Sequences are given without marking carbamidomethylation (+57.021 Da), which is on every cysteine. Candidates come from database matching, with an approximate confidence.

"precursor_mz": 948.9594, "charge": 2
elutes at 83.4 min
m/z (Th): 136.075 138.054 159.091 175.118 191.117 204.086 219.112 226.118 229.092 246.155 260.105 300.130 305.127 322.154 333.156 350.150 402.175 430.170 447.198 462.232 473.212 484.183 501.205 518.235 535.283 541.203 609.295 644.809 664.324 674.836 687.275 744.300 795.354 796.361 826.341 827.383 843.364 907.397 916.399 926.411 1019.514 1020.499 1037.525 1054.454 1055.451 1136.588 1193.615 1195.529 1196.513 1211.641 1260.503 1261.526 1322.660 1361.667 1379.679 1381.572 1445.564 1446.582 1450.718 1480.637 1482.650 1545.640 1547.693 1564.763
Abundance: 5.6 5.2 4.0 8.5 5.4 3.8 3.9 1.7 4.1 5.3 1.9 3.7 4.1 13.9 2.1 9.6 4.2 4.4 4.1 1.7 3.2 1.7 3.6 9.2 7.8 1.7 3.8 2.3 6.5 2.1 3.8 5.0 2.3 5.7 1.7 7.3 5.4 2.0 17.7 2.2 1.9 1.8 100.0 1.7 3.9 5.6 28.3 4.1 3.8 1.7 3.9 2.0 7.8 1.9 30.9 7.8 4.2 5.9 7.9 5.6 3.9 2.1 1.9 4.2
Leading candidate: AFNNAGEGVPLYESATTR - very strong, 99%
Mods: none | Molecular formula: C82H125N23O29 | Mass error: +1.5 ppm | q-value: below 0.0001 | Protein: Netrin receptor DCC (Dcc, P70211) | Residues: 798-815 | Species: Mus musculus | Precursor neutral mass: 1895.904 Da | Residues whose order the peaks leave open: A1-F2, P10-L11, S14-T17
Peak identities:
136.075 → imm. Y
175.118 → y1
191.117 → a2
219.112 → b2
229.092 → internal NN
300.130 → internal NNA
333.156 → b3
430.170 → b4-17
447.198 → b4
501.205 → b5-17
518.235 → b5
535.283 → y5
664.324 → y6
687.275 → b7-17
744.300 → b8-17
827.383 → y7
843.364 → b9-17
1019.514 → y9-18
1020.499 → y9-17
1037.525 → y9
1136.588 → y10
1193.615 → y11
1322.660 → y12
1361.667 → y13-18
1379.679 → y13
1450.718 → y14
1564.763 → y15

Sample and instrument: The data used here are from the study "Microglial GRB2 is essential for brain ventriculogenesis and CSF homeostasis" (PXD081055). The sample under study is from Mus musculus. Digested with trypsin. Instrument and fragmentation method: Q Exactive Plus, HCD.